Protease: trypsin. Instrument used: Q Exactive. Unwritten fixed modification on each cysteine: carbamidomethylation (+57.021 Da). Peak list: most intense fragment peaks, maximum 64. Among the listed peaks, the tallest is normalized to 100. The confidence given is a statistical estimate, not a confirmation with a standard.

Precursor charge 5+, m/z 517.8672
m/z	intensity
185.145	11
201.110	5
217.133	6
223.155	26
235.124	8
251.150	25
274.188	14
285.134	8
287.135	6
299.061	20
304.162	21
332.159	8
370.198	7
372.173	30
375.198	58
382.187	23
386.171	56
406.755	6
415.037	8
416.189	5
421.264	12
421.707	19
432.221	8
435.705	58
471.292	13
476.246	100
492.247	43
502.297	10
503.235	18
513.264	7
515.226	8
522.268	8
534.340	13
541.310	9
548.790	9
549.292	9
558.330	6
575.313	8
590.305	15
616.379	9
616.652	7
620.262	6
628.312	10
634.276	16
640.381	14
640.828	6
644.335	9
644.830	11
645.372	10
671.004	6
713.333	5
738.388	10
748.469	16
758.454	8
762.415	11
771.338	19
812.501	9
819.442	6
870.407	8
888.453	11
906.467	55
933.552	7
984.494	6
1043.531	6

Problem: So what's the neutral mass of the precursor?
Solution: Neutral mass = 5 × (m/z − 1.00728) = 2584.300 Da.

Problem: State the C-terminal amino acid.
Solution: R (arginine).

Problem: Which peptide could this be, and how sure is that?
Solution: {"HIHDMHVLITTPFHPAYVTAER": 0.99}

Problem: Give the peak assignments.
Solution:
y(2) +ER	304.16
y(3) +A	375.20
y(4) +T	476.25
y(5) +V	575.31
y(8) +PAY	906.47
y(9) +H	1043.53
y(9)(2+)	522.27
y(11)(2+) +PF	644.34
b(2) +HI	251.15
b(4) +HD	503.24
b(5) +M	634.28
b(6) +H	771.34
b(6)(2+)	386.17
b(7) +V	870.41
b(7)(2+)	435.71
b(8)(2+) +L	492.25
b(9)(2+) +I	548.79
b(16)(3+)	616.65
b(17)(3+) +Y	671.00
y(2)-NH3	287.14
y(8)-H2O	888.45
y(9)-H2O(2+)	513.26
b(3)-H2O	370.20
b(10)-H2O(2+)	590.31
b(11)-H2O(2+)	640.83
a(2)	223.16
internal-FH	285.13
internal-PAY	332.16
internal-PFH	382.19
b(9)(2+) 13C	549.29
Likely also present: YHDVIYGFSPQVK (3+, m/z 518.26): y(4) 471.29, b(4) 515.23, b(5) 628.31, y(7) 762.42